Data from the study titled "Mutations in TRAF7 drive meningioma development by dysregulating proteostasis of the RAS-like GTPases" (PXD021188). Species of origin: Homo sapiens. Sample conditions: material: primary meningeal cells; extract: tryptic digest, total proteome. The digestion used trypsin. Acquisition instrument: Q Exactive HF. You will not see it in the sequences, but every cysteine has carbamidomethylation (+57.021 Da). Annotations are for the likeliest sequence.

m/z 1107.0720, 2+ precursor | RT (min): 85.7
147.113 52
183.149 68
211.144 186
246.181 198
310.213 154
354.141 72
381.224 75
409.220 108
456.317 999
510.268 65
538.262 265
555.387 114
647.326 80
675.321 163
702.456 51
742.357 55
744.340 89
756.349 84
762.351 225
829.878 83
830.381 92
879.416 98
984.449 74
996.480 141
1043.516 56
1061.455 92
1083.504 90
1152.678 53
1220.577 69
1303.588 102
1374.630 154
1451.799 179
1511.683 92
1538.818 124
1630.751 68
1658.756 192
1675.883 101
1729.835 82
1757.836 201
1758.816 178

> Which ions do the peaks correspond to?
{"y1 +K": 147.113, "y2 +V": 246.181, "y4 +PL": 456.317, "y5 +V": 555.387, "y6 +F": 702.456, "y10": 1152.678, "y13 +PSD": 1451.799, "y14 +S": 1538.818, "y15 +H": 1675.883, "b4": 409.220, "b5 +E": 538.262, "b6 +H": 675.321, "b7 +S": 762.351, "b10 +PSD": 1061.455, "b12 +LE": 1303.588, "b13 +A": 1374.630, "b14 +H": 1511.683, "b14^2": 756.349, "b15 +F": 1658.756, "b15^2": 829.878, "b16 +V": 1757.836, "b16^2": 879.416, "b7-H2O": 744.340, "a4": 381.224, "a5": 510.268, "a6": 647.326, "a15": 1630.751, "a16": 1729.835, "internal-PL-CO": 183.149, "internal-PL": 211.144, "internal-VPL": 310.213, "internal-SHE": 354.141, "b15^2 M+1": 830.381}

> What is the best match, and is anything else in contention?
AISHEHSPSDLEAHFVPLVK
Conf.: very high

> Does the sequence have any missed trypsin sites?
No.